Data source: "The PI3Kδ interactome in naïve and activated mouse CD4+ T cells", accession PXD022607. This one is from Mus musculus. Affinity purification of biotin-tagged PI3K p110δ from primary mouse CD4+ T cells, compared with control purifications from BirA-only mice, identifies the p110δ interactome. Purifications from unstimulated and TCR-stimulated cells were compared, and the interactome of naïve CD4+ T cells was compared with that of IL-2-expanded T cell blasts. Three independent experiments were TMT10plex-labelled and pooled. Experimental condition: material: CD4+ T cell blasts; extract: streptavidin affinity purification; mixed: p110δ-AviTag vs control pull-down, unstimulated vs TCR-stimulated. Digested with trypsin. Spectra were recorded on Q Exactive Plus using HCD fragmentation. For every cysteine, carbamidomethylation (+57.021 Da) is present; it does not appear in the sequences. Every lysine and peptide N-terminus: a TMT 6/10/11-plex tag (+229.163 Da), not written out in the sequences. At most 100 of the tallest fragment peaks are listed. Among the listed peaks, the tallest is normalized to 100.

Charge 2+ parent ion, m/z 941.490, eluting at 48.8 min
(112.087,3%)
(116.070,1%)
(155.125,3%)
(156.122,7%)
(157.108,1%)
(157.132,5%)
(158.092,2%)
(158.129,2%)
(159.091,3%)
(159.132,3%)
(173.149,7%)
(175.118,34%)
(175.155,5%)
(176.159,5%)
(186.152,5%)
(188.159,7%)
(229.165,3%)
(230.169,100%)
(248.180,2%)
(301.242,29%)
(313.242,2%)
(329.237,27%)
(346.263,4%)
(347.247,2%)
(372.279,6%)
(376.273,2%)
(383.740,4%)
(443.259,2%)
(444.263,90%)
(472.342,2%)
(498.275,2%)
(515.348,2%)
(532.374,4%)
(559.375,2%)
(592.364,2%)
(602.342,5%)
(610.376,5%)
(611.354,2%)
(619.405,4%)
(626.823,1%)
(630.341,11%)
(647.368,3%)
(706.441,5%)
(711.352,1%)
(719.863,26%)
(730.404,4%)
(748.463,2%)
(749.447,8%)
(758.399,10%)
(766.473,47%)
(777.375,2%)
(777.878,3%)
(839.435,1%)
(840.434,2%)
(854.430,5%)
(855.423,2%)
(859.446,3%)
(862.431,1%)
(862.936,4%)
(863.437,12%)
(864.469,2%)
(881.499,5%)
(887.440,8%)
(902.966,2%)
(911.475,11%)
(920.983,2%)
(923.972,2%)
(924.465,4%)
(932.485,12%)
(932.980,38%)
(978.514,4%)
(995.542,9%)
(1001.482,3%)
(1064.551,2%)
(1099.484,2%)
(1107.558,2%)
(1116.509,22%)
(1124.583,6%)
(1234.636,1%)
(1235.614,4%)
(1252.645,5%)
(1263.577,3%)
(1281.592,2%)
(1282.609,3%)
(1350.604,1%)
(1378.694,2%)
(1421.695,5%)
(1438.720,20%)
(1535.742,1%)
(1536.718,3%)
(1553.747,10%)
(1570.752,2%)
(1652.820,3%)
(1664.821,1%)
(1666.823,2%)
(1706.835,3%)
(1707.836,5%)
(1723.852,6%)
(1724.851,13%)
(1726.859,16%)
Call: VDWQENDFSKR
ID confidence: very high
PTMs: only the fixed ones
Chemical formula: C78[13C]8H130N20[15N]2O25
Cleavages seen: 10 of 10
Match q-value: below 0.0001
Protein match: Acetyl-CoA carboxylase 1 (Acaca, Q5SWU9)
Observed mass: 1880.965 Da
Matched peaks: y1 at 175.118, y2 at 532.374, y3 at 619.405, y4 at 766.473, y5 at 881.499, y6 at 995.542, y6^2 at 498.275, y7 at 1124.583, y8 at 1252.645, y8^2 at 626.823, y9 at 1438.720, y9^2 at 719.863, y10 at 1553.747, y10^2 at 777.375, b1 at 329.237, b2 at 444.263, b3 at 630.341, b4 at 758.399, b5 at 887.440, b6 at 1001.482, b7 at 1116.509, b8 at 1263.577, b9 at 1350.604, b10^2 at 854.430, y1-H2O at 157.108, y1-NH3 at 158.092, y2-NH3 at 515.348, y4-H2O at 748.463, y4-NH3 at 749.447, y5-NH3 at 864.469, y6-NH3 at 978.514, y7-NH3 at 1107.558, y8-H2O at 1234.636, y8-NH3 at 1235.614, y9-NH3 at 1421.695, y9-NH3^2 at 711.352, y10-H2O at 1535.742, y10-NH3 at 1536.718, b7-NH3 at 1099.484, a1 at 301.242, a3 at 602.342, a4 at 730.404, a5 at 859.446, precursor-H2O^2 at 932.485, precursor-NH3^2 at 932.980, internal-FSK at 592.364, imm. R-NH3 at 112.087, imm. W at 159.091, whole tag at 230.169, y10^2 M+1 at 777.878